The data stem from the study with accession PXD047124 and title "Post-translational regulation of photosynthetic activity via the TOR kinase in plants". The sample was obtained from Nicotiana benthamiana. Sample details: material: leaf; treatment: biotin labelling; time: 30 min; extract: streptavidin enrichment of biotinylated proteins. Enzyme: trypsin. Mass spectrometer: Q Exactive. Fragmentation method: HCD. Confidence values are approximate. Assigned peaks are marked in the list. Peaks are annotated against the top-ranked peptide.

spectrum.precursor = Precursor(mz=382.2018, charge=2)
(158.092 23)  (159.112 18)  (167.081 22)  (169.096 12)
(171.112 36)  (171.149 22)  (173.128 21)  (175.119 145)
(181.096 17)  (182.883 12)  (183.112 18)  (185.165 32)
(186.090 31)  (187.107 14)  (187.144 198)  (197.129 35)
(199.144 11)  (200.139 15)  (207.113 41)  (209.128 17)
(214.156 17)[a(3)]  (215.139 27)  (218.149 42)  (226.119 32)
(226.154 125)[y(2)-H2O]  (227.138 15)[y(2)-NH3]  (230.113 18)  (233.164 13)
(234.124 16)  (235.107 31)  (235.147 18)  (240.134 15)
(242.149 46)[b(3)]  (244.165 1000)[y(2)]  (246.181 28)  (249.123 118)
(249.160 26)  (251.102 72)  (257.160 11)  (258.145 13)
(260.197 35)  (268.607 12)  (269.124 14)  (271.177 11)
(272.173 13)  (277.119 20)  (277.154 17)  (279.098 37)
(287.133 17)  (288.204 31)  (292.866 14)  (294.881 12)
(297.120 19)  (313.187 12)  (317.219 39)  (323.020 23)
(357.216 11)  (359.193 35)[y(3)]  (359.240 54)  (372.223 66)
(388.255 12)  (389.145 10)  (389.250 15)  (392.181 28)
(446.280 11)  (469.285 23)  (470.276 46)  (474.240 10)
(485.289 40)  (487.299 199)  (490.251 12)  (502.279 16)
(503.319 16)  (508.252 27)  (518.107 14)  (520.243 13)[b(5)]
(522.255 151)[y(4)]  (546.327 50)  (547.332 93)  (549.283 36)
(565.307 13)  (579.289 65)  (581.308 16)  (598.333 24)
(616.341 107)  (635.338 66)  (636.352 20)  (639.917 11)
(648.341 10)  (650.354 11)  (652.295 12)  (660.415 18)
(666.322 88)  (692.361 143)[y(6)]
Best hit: AIGYDPK (prob. 0.80) / AGIYDPK (prob. 0.05)
These differ by one swap of neighbours.